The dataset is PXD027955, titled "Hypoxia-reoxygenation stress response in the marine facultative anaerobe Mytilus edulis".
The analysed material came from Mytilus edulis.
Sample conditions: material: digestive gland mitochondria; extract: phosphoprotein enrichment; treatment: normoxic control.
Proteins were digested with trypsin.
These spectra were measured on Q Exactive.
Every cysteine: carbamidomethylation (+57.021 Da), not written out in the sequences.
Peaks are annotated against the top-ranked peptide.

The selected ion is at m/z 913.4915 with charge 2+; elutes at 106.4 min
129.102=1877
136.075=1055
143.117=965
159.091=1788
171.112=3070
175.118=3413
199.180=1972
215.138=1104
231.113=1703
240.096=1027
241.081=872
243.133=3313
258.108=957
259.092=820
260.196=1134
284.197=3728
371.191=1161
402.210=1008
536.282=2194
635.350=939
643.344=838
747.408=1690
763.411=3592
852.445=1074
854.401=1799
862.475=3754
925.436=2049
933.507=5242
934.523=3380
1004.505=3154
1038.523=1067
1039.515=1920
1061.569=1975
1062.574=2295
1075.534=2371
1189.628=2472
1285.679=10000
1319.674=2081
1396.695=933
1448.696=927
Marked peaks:
129.102,y1-H2O
143.117,a2
159.091,immonium W
171.112,b2
215.138,IT internal
240.096,EQ-H2O internal
243.133,LE internal
258.108,EQ internal
284.197,b3
371.191,LEQ internal
643.344,y12++
747.408,y6
933.507,b10-NH3
1004.505,y9
1061.569,b11-H2O
1062.574,b11-H2O isotope
1075.534,y10
1285.679,y12
1396.695,y13-NH3
1448.696,b14-NH3
Peptide matches:
  AVLEQPIAAGEWEAITK [0.90]
Modifications: none | Formula: C83H132N20O26 | Calculated mass: 1824.9622 Da | Intensity explained: 56% | Bonds covered: 6 of 16 | From protein: MMEL1 (MEDL_17309, A0A8S3R7I6) | Location: 157-173 | Species: Mytilus edulis | Observed mass: 1824.968 Da | Order not shown by the fragments: A1-V2, E4-Q5, P6-I7, A9-E11, W12-K17